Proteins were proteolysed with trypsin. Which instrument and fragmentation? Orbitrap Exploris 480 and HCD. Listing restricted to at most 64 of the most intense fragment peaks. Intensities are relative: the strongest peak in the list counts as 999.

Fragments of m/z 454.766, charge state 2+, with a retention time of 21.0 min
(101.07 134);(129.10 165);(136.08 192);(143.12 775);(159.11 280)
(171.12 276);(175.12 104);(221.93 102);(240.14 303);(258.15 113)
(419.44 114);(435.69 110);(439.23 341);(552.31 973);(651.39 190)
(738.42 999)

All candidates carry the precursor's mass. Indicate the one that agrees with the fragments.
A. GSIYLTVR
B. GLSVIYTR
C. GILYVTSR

Answer: B
Totals of matched b and y ions: 3 for A, 7 for B and 3 for C.

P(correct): 99%
Labelled peaks:
136.08 Y immonium
143.12 a2
171.12 b2
175.12 y1
240.14 b3-H2O
258.15 b3
439.23 y3
552.31 y4
651.39 y5
738.42 y6